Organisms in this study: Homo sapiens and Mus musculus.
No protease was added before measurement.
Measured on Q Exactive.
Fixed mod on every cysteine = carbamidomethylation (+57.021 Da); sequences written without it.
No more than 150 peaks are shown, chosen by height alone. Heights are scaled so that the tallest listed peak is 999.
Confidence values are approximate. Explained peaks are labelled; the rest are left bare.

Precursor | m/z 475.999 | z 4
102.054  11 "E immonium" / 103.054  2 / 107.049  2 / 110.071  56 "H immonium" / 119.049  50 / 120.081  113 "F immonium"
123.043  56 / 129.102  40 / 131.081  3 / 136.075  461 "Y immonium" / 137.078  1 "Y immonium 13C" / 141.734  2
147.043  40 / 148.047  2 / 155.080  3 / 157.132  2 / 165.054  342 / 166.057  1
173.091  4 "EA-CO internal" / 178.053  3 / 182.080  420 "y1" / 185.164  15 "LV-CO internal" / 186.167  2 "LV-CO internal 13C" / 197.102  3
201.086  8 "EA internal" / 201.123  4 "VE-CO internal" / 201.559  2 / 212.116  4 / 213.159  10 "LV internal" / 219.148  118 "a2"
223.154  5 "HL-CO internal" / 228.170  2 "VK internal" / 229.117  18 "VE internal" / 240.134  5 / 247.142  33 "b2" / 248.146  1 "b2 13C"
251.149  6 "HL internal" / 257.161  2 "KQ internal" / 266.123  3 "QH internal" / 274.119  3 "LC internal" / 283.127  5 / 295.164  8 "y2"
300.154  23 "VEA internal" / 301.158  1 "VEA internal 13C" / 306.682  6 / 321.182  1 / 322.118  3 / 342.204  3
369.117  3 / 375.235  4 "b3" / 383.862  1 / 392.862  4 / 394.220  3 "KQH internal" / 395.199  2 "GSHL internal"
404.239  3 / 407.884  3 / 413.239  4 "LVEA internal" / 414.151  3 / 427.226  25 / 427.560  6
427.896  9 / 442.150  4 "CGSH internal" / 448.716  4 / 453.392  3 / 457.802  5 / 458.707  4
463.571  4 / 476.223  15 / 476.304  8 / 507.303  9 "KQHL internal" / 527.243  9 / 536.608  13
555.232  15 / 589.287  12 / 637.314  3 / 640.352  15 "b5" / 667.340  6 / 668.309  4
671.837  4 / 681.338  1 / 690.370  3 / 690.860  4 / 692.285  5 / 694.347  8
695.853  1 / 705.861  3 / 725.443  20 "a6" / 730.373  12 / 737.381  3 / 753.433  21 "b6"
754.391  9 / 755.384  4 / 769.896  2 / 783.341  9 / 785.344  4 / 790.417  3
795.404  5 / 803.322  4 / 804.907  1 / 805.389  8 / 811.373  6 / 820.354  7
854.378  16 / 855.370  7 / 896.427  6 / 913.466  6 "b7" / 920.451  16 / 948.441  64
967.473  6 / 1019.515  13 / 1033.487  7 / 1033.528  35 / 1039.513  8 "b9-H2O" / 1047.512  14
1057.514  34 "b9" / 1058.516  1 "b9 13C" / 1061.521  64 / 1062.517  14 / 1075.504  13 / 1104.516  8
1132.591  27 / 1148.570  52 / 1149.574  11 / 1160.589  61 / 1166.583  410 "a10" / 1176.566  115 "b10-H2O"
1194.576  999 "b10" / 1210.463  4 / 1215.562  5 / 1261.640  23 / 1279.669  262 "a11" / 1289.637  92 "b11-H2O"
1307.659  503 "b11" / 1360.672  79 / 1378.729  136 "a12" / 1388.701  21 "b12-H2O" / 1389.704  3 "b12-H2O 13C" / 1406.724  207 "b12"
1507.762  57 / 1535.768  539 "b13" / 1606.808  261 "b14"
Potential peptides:
1. FVKQHLCGSHLVEALY (99%)
Chemical formula: C87H133N23O23S | Bonds covered: 12 of 15 | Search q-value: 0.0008 | Organism: Mus musculus | Measured neutral mass: 1899.967 Da | Order taken from the database: F1-V2, Q4-H5, G8-S9